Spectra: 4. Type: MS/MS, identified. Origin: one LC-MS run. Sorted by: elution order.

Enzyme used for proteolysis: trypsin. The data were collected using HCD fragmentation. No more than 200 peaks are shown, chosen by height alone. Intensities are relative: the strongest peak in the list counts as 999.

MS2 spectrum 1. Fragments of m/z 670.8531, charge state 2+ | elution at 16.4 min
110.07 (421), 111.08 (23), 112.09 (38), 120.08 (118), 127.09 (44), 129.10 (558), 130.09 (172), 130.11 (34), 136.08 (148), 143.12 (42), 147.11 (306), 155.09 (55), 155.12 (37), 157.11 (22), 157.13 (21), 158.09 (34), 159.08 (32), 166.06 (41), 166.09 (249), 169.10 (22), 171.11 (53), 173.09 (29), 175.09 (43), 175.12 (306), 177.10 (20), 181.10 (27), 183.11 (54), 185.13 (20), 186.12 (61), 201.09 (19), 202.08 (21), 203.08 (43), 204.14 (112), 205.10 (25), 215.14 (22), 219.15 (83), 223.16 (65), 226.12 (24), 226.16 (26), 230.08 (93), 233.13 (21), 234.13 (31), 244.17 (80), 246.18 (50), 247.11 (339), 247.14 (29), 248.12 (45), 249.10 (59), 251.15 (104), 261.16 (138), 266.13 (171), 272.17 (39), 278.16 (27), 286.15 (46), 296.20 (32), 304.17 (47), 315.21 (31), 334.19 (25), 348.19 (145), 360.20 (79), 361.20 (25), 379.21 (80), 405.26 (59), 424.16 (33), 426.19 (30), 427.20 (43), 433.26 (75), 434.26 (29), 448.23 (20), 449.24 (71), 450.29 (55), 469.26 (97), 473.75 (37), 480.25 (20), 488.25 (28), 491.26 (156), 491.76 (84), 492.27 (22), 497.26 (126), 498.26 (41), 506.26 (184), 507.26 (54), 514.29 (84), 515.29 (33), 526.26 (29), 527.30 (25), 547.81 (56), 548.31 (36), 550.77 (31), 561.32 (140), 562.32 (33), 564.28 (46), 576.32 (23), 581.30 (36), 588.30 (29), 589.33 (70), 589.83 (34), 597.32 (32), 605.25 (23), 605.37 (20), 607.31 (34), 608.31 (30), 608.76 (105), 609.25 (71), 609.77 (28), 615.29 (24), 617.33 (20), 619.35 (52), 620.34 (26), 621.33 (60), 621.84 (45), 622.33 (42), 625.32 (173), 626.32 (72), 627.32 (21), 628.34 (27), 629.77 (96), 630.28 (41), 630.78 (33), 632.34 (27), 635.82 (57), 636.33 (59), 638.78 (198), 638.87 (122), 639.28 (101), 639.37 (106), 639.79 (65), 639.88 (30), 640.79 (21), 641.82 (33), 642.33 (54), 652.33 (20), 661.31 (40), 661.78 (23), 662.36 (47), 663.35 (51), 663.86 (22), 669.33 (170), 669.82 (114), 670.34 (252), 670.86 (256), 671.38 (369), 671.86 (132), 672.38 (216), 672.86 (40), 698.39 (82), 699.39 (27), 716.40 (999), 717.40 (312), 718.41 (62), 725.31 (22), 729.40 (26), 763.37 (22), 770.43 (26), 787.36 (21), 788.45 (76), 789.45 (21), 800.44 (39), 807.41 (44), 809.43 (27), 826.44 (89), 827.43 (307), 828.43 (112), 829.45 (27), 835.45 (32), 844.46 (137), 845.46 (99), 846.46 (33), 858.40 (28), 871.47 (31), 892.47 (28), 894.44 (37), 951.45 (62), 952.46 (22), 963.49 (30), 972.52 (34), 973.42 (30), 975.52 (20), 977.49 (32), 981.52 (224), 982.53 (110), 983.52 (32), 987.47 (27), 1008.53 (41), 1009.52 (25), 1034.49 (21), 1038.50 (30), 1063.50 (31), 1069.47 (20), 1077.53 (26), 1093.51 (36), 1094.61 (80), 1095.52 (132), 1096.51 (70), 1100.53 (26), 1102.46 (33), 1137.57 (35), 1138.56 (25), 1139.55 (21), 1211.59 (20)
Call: VM[Oxidation]IHQPLGTSGGK [firm]
Formula: C57H97N17O18S
Monoisotopic mass: 1339.6918 Da
Share of listed intensity explained: 49%
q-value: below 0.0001
Interpreted peaks:
* 110.07 = imm. H
* 111.08 = imm. H M+1
* 129.10 = y1-H2O
* 130.09 = y1-NH3
* 130.11 = y1-H2O M+1
* 143.12 = LG-CO internal
* 147.11 = y1
* 159.08 = GT internal
* 171.11 = LG internal
* 183.11 = b2-CH4SO
* 186.12 = y2-H2O
* 202.08 = SGG internal
* 204.14 = y2
* 223.16 = IH-CO internal
* 226.12 = QP internal
* 247.11 = b2
* 248.12 = b2 M+1
* 251.15 = IH internal
* 261.16 = y3
* 266.13 = HQ internal
* 296.20 = b3-CH4SO
* 348.19 = y4
* 360.20 = b3
* 379.21 = IHQ internal
* 433.26 = b4-CH4SO
* 434.26 = b4-CH4SO M+1
* 449.24 = y5
* 469.26 = a4
* 491.26 = y10^2
* 491.76 = y10^2 M+1
* 492.27 = y10^2 M+2
* 497.26 = b4
* 498.26 = b4 M+1
* 506.26 = y6
* 507.26 = y6 M+1
* 561.32 = b5-CH4SO
* 562.32 = b5-CH4SO M+1
* 597.32 = a5
* 619.35 = y7
* 625.32 = b5
* 626.32 = b5 M+1
* 627.32 = b5 M+2
* 698.39 = y8-H2O
* 699.39 = y8-H2O M+1
* 716.40 = y8
* 717.40 = y8 M+1
* 718.41 = y8 M+2
* 826.44 = y9-H2O
* 827.43 = y9-NH3
* 828.43 = y9-NH3 M+1
* 835.45 = b7
* 844.46 = y9
* 845.46 = y9 M+1
* 846.46 = y9 M+2
* 892.47 = b8
* 975.52 = b9-H2O
* 981.52 = y10
* 982.53 = y10 M+1
* 983.52 = y10 M+2
* 1094.61 = y11
* 1137.57 = b11

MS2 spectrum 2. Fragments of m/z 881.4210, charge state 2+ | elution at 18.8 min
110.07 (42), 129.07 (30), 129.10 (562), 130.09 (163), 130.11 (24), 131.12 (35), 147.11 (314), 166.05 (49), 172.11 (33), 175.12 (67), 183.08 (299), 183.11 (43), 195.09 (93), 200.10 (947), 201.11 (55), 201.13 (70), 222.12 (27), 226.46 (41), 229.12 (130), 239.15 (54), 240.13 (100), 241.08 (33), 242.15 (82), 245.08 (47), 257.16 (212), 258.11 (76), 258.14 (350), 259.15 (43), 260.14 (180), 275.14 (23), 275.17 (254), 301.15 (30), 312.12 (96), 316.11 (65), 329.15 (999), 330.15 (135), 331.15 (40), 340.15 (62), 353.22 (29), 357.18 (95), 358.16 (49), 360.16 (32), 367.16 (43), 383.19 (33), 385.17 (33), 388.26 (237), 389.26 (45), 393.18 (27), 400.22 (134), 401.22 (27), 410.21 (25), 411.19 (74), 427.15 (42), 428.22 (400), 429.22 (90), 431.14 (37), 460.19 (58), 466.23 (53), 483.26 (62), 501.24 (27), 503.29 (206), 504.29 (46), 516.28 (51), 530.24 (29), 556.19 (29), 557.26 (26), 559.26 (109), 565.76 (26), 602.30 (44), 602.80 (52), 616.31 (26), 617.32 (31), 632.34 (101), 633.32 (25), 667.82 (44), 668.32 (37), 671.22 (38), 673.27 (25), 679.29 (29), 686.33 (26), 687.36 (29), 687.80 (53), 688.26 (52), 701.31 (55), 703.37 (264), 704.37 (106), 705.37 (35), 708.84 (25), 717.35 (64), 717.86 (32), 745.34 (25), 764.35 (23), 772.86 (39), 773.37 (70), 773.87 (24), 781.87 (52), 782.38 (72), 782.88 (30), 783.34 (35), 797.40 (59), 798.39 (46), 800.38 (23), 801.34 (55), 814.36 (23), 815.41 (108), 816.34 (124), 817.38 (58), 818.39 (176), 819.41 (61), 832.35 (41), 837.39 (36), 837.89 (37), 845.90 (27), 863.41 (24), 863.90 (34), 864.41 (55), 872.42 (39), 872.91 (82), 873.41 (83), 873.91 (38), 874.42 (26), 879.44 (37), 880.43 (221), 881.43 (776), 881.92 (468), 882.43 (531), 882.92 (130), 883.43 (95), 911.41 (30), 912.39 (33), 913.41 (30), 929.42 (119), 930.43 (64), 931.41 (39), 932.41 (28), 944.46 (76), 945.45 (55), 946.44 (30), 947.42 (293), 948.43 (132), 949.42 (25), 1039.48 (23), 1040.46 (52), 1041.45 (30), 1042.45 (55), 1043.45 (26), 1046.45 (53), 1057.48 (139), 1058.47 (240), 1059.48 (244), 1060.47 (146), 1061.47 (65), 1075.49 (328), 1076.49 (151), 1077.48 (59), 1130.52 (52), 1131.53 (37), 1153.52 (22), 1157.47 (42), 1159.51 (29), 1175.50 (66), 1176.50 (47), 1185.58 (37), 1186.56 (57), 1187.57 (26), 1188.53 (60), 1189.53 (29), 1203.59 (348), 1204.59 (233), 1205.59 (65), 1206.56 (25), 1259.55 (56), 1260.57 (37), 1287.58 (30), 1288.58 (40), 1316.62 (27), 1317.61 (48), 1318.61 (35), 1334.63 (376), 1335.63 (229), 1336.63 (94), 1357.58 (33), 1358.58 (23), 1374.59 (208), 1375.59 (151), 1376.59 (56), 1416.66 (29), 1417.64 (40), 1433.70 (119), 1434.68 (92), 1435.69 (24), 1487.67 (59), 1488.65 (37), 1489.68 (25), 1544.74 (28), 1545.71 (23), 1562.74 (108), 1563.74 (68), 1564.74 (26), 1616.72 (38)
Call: AQEVMKQEDAEDLQK [firm]
Formula: C72H120N20O29S
Monoisotopic mass: 1760.8251 Da
Share of listed intensity explained: 76%
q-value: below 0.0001
Interpreted peaks:
* 129.10 = y1-H2O
* 130.09 = y1-NH3
* 130.11 = y1-H2O M+1
* 147.11 = y1
* 172.11 = a2
* 183.08 = b2-NH3
* 200.10 = b2
* 201.11 = b2 M+1
* 229.12 = EV internal
* 242.15 = LQ internal
* 245.08 = ED internal
* 257.16 = y2-H2O
* 258.11 = QE internal
* 258.14 = y2-NH3
* 259.15 = y2-NH3 M+1
* 260.14 = MK internal
* 275.17 = y2
* 301.15 = a3
* 312.12 = b3-NH3
* 316.11 = EDA internal
* 329.15 = b3
* 330.15 = b3 M+1
* 357.18 = QEV internal
* 360.16 = EVM internal
* 388.26 = y3
* 389.26 = y3 M+1
* 400.22 = a4
* 410.21 = b4-H2O
* 411.19 = b4-NH3
* 428.22 = b4
* 429.22 = b4 M+1
* 431.14 = DAED internal
* 501.24 = KQED internal
* 503.29 = y4
* 504.29 = y4 M+1
* 530.24 = b9^2
* 559.26 = b5
* 565.76 = b10^2
* 602.30 = y10^2
* 602.80 = y10^2 M+1
* 632.34 = y5
* 667.82 = y11^2
* 679.29 = b12-NH3^2
* 686.33 = y6-NH3
* 687.36 = b6
* 687.80 = b12^2
* 703.37 = y6
* 704.37 = y6 M+1
* 705.37 = y6 M+2
* 708.84 = y12-NH3^2
* 717.35 = y12^2
* 772.86 = y13-H2O^2
* 773.37 = y13-NH3^2
* 773.87 = y13-NH3^2 M+1
* 781.87 = y13^2
* 797.40 = b7-H2O
* 798.39 = b7-NH3
* 800.38 = y7-H2O
* 815.41 = b7
* 818.39 = y7
* 837.39 = y14-NH3^2
* 837.89 = y14-NH3^2 M+1
* 845.90 = y14^2
* 872.42 = precursor-H2O^2
* 872.91 = precursor-NH3^2
* 873.41 = precursor-NH3^2 M+1
* 873.91 = precursor-NH3^2 M+2
* 881.43 = precursor^2
* 881.92 = precursor^2 M+1
* 882.43 = precursor^2 M+2
* 882.92 = precursor^2 M+3
* 929.42 = y8-H2O
* 944.46 = b8
* 945.45 = b8 M+1
* 1042.45 = b9-NH3
* 1043.45 = b9-NH3 M+1
* 1057.48 = y9-H2O
* 1058.47 = y9-NH3
* 1059.48 = b9
* 1075.49 = y9
* 1076.49 = y9 M+1
* 1130.52 = b10
* 1131.53 = b10 M+1
* 1185.58 = y10-H2O
* 1186.56 = y10-NH3
* 1187.57 = y10-NH3 M+1
* 1203.59 = y10
* 1204.59 = y10 M+1
* 1205.59 = y10 M+2
* 1259.55 = b11
* 1316.62 = y11-H2O
* 1317.61 = y11-NH3
* 1318.61 = y11-NH3 M+1
* 1334.63 = y11
* 1335.63 = y11 M+1
* 1336.63 = y11 M+2
* 1374.59 = b12
* 1375.59 = b12 M+1
* 1376.59 = b12 M+2
* 1416.66 = y12-NH3
* 1433.70 = y12
* 1487.67 = b13
* 1544.74 = y13-H2O
* 1545.71 = y13-NH3
* 1562.74 = y13
* 1563.74 = y13 M+1
* 1564.74 = y13 M+2

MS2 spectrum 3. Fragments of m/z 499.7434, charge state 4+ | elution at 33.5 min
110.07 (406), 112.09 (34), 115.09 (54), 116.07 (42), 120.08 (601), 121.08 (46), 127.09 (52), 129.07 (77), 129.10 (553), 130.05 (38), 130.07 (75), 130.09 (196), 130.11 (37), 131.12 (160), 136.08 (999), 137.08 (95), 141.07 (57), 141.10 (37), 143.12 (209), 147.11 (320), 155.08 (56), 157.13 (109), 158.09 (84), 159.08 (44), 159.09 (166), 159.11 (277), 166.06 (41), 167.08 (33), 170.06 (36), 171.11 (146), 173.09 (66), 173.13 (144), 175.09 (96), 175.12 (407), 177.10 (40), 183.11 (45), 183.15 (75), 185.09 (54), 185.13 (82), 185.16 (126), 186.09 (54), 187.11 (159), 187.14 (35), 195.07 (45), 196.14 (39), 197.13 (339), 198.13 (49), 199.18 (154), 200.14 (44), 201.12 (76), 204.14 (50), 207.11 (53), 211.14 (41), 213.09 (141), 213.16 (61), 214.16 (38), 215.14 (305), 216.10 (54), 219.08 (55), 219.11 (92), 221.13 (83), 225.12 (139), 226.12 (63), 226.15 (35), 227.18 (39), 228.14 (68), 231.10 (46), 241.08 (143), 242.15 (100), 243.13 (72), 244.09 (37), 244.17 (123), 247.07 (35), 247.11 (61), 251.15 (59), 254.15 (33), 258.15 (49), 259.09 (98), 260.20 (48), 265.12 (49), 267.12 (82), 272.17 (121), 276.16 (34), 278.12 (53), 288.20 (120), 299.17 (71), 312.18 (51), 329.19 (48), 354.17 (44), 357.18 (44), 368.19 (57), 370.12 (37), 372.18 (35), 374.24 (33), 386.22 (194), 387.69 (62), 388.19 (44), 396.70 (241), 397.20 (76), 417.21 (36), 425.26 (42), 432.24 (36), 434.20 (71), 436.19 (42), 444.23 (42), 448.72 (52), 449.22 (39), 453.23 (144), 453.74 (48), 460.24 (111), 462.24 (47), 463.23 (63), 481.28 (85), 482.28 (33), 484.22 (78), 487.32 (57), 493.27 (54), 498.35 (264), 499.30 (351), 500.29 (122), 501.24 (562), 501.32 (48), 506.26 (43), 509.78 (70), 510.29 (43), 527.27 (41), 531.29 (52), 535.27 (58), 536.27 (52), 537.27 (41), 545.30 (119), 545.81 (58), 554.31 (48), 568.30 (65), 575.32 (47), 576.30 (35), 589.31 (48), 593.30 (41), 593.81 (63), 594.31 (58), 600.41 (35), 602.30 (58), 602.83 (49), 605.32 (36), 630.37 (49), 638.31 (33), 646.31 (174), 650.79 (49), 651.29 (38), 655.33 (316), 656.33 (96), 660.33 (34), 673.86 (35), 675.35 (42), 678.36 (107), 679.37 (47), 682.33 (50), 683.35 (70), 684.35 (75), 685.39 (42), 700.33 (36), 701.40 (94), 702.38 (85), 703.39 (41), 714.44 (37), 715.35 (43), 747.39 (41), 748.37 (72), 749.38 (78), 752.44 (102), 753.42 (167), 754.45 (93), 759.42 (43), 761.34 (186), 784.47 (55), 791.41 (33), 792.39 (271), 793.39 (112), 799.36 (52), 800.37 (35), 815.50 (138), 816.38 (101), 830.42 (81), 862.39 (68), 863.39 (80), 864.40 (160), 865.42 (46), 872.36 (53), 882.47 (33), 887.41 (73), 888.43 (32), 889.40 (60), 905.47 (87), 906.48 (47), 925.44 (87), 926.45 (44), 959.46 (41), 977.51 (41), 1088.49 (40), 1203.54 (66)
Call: ELEEEYNALIHSQQHR [firm]
Formula: C85H130N26O30
Monoisotopic mass: 1994.9446 Da
Share of listed intensity explained: 27%
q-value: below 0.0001
Interpreted peaks:
* 110.07 = imm. H
* 112.09 = imm. R-NH3
* 136.08 = imm. Y
* 137.08 = imm. Y M+1
* 158.09 = y1-NH3
* 175.12 = y1
* 215.14 = a2
* 219.11 = y5^3
* 225.12 = b2-H2O
* 243.13 = b2
* 299.17 = NAL internal
* 312.18 = y2
* 354.17 = b3-H2O
* 372.18 = b3
* 387.69 = y6-H2O^2
* 388.19 = y6-H2O^2 M+1
* 396.70 = y6^2
* 397.20 = y6^2 M+1
* 444.23 = y7-H2O^2
* 453.23 = y7^2
* 462.24 = YNAL internal
* 509.78 = y8^2
* 545.30 = y9^2
* 545.81 = y9^2 M+1
* 568.30 = y4
* 593.81 = y10-NH3^2
* 594.31 = y10-NH3^2 M+1
* 638.31 = y5-NH3
* 655.33 = y5
* 656.33 = y5 M+1
* 675.35 = y11-NH3^2
* 748.37 = y12^2
* 792.39 = y6
* 793.39 = y6 M+1
* 905.47 = y7
* 906.48 = y7 M+1
* 925.44 = y15-NH3^2

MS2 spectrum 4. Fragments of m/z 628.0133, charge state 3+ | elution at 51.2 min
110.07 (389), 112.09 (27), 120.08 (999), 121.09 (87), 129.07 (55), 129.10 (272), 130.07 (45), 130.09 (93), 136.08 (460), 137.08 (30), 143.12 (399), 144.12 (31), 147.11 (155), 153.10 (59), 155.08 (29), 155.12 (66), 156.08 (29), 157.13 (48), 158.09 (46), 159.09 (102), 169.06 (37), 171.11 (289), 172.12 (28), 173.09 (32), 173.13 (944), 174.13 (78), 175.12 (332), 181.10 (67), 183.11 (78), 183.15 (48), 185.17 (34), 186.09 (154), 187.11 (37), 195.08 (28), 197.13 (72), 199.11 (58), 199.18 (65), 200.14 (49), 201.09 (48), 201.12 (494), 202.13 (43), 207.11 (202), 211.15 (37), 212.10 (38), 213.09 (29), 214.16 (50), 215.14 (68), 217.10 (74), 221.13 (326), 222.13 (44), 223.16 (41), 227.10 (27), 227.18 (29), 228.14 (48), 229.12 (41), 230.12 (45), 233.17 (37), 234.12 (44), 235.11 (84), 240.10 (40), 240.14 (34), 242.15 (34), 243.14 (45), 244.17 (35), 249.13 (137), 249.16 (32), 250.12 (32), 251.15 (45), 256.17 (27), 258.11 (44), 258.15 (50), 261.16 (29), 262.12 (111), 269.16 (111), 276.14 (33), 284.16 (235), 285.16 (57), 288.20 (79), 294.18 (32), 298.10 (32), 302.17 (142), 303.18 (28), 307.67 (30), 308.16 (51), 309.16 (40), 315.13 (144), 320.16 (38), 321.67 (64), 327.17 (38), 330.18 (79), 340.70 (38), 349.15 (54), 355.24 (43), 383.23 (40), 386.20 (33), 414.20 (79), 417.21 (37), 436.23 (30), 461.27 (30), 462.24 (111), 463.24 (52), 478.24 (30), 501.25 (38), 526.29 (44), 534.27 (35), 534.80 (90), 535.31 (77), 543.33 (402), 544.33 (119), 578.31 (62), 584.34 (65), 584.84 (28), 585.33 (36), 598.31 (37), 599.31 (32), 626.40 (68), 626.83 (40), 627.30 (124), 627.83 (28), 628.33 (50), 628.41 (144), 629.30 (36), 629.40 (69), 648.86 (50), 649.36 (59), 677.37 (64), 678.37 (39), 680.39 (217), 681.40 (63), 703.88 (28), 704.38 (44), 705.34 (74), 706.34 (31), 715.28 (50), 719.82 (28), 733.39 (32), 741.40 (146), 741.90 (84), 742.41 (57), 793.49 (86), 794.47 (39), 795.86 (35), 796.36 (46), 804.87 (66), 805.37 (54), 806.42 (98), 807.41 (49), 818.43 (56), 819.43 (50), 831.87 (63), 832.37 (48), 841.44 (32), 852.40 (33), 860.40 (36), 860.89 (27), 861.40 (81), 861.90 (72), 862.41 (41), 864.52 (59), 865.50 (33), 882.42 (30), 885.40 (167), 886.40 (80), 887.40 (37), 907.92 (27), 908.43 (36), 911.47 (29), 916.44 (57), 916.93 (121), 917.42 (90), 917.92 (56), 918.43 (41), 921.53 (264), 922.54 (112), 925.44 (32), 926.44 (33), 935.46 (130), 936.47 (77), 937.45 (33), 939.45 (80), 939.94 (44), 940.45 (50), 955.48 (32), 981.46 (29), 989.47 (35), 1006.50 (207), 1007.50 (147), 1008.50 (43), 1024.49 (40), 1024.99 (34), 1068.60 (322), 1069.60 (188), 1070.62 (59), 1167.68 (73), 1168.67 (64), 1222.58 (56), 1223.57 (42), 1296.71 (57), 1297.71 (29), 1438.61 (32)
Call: SLTVGQEVFGALHPTAVR [firm]
Formula: C84H136N24O25
Monoisotopic mass: 1881.0108 Da
Share of listed intensity explained: 51%
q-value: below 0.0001
Interpreted peaks:
* 110.07 = imm. H
* 112.09 = imm. R-NH3
* 120.08 = imm. F
* 121.09 = imm. F M+1
* 129.07 = GA internal
* 143.12 = AV-CO internal
* 144.12 = AV-CO internal M+1
* 155.08 = TA-H2O internal
* 158.09 = y1-NH3
* 171.11 = AV internal
* 172.12 = AV internal M+1
* 173.09 = TA internal
* 173.13 = a2
* 174.13 = a2 M+1
* 175.12 = y1
* 181.10 = PT-H2O internal
* 183.11 = b2-H2O
* 186.09 = GQ internal
* 197.13 = LT-H2O internal
* 199.11 = PT internal
* 201.12 = b2
* 202.13 = b2 M+1
* 215.14 = LT internal
* 223.16 = LH-CO internal
* 229.12 = EV internal
* 230.12 = QE-CO internal
* 240.10 = QE-H2O internal
* 240.14 = TVG-H2O internal
* 242.15 = GAL internal
* 251.15 = LH internal
* 258.11 = QE internal
* 258.15 = TVG internal
* 276.14 = FGA internal
* 284.16 = b3-H2O
* 285.16 = b3-H2O M+1
* 302.17 = b3
* 303.18 = b3 M+1
* 315.13 = GQE internal
* 340.70 = y6^2
* 383.23 = b4-H2O
* 386.20 = TVGQ internal
* 414.20 = VGQE internal
* 461.27 = y9^2
* 526.29 = y10-NH3^2
* 534.80 = y10^2
* 535.31 = y10^2 M+1
* 543.33 = y5
* 544.33 = y5 M+1
* 584.34 = y11^2
* 584.84 = y11^2 M+1
* 648.86 = y12^2
* 649.36 = y12^2 M+1
* 680.39 = y6
* 703.88 = y13-H2O^2
* 704.38 = y13-NH3^2
* 741.40 = y14^2
* 741.90 = y14^2 M+1
* 742.41 = y14^2 M+2
* 921.53 = y9
* 922.54 = y9 M+1
* 1068.60 = y10
* 1069.60 = y10 M+1
* 1167.68 = y11
* 1168.67 = y11 M+1
* 1296.71 = y12
* 1297.71 = y12 M+1